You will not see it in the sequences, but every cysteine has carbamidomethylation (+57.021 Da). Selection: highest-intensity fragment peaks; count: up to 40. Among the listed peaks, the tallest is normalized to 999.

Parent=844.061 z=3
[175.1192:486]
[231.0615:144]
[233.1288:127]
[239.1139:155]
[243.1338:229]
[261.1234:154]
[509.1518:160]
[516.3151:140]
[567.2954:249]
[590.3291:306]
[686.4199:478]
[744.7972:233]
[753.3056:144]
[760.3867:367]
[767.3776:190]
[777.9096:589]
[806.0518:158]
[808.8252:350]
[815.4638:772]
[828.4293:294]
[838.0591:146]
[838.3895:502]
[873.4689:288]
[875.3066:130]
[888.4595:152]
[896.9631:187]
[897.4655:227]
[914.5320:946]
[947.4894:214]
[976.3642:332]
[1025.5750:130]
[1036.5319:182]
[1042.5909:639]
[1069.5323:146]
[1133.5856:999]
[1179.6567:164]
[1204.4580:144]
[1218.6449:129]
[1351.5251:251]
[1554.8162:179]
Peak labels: [(175.1192, "y1"), (516.3151, "y4"), (686.4199, "y6"), (815.4638, "y7"), (914.5320, "y8"), (1042.5909, "y9"), (1179.6567, "y10"), (590.3291, "y10++"), (1554.8162, "y13"), (777.9096, "y13++"), (828.4293, "y14++"), (896.9631, "y15++"), (947.4894, "y16++"), (767.3776, "y19+++"), (231.0615, "b2"), (509.1518, "b4"), (976.3642, "b8"), (1204.4580, "b10"), (1351.5251, "b11"), (744.7972, "b12++"), (808.8252, "b13++"), (838.0591, "precursor-H2O+++"), (838.3895, "precursor-NH3+++"), (239.1139, "int. TH"), (897.4655, "y15++ isotope")]
Proposed sequence: N[Deamidated]DYDQTHTPMFHQVEGLIIDR
P(correct): 95%
PTMs: deamidation on N1 | Explained intensity: 70% | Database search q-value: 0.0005 | Protein: Phenylalanine--tRNA ligase alpha subunit (pheS, Q7N3Q0) | Protein's organism: Photorhabdus laumondii | Observed mass: 2529.161 Da | Order taken from the database: N1-D2, Y3-D4, P9-M10, G16-L17, I18-D20

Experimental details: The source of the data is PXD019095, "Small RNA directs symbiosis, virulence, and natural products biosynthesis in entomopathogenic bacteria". The specimen is from Photorhabdus laumondii. The peptides come from proteins digested with trypsin. Measured on Q Exactive.